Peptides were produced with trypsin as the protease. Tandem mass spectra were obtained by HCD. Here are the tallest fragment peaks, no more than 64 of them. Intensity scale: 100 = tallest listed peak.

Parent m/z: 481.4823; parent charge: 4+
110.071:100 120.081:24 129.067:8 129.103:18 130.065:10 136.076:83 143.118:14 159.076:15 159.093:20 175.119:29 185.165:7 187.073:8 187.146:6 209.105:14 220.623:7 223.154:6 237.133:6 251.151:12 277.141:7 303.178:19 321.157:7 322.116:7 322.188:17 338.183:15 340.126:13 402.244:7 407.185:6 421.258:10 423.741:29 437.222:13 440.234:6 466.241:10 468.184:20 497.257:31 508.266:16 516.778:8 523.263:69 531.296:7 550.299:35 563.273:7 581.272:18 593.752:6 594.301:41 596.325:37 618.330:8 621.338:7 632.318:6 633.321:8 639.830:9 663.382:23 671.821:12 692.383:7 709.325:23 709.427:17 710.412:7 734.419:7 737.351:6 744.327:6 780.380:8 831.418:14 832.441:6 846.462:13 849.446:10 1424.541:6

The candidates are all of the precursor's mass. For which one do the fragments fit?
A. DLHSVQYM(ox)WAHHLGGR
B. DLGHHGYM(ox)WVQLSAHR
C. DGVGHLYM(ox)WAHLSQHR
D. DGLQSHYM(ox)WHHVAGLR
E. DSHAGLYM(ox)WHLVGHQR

Choose E, DSHAGLYM(ox)WHLVGHQR. Matched b and y ions per candidate: 2 for A, 1 for B, 3 for C, 1 for D and 14 for E.

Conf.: high
Annotated peaks:
175.119,y1
303.178,y2
440.234,y3
220.623,y3^2
497.257,y4
596.325,y5
846.462,y7
423.741,y7^2
516.778,y8^2
671.821,y10^2
340.126,b3
468.184,b5
581.272,b6
744.327,b7
692.383,y6-NH3
508.266,y8-NH3^2
639.830,y10-CH4SO^2
322.116,b3-H2O
129.067,internal-AG
209.105,internal-HA
223.154,internal-HL-CO
251.151,internal-HL
110.071,imm(H)
136.076,imm(Y)
159.093,imm(W)
Likely also present: IAHVELADAGQYR [z=3] - b3 322.188, y2 338.183, b4 421.258, y3 466.241, y4 523.263, b5 550.299, y5 594.301, b6 663.382, y6 709.325, b7 734.419, b8 849.446